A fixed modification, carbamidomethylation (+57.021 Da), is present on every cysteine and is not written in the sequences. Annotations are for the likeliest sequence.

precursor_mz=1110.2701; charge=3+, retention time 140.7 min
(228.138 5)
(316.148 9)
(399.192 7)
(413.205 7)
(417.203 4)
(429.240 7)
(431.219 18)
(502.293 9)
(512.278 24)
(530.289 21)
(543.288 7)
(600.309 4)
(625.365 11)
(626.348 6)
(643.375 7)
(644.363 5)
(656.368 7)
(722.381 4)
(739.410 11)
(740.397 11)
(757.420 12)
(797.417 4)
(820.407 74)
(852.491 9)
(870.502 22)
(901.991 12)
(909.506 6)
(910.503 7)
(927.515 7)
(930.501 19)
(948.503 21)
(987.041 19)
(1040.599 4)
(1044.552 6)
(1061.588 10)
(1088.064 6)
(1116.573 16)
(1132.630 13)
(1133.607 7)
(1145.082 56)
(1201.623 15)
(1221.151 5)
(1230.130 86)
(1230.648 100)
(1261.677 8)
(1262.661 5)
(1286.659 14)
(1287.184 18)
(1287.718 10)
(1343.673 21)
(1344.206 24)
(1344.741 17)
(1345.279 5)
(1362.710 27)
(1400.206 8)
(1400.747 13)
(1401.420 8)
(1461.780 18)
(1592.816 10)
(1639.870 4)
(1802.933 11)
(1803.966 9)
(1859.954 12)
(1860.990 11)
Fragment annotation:
* 820.407 = y(8)
* 948.503 = y(9) +K
* 1061.588 = y(10) +L
* 1132.630 = y(11) +A
* 1261.677 = y(12) +E
* 1362.710 = y(13) +T
* 1461.780 = y(14) +V
* 1592.816 = y(15) +M
* 1802.933 = y(17) +PL
* 901.991 = y(17)^2+
* 1859.954 = y(18) +G
* 930.501 = y(18)^2+
* 987.041 = y(19)^2+ +L
* 1044.552 = y(20)^2+ +D
* 1088.064 = y(21)^2+ +S
* 1116.573 = y(22)^2+ +G
* 1145.082 = y(23)^2+ +G
* 1201.623 = y(24)^2+ +I
* 1230.130 = y(25)^2+ +G
* 1286.659 = y(26)^2+ +I
* 1343.673 = y(27)^2+ +N
* 431.219 = b(4)
* 530.289 = b(5) +V
* 643.375 = b(6) +I
* 757.420 = b(7) +N
* 870.502 = b(8) +I
* 927.515 = b(9) +G
* 1040.599 = b(10) +I
* 722.381 = y(14)-H2O^2+
* 1221.151 = y(25)-H2O^2+
* 413.205 = b(4)-H2O
* 512.278 = b(5)-H2O
* 625.365 = b(6)-H2O
* 739.410 = b(7)-H2O
* 740.397 = b(7)-NH3
* 852.491 = b(8)-H2O
* 909.506 = b(9)-H2O
* 910.503 = b(9)-NH3
* 502.293 = a(5)
* 228.138 = int(IN)
* 429.240 = int(ITDV)
Rank 1: TITDVINIGIGGSDLGPLMVTEALKPYSSGGPR
ID confidence: 0.99
Modified residues: none
Calculated monoisotopic mass: 3327.7384 Da
Precursor error: +15.0 ppm
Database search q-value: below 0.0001
Protein match: Glucose-6-phosphate isomerase (GPI, P06744)
Protein positions: 148-180
Observed mass: 3327.788 Da
Stretches of unproven order: T1-D4, P17-L18, P26-R33

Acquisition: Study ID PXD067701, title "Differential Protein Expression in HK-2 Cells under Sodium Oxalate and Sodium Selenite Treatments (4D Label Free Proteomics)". Species sampled: Homo sapiens. For digestion, trypsin was used. Acquired on Q Exactive with HCD.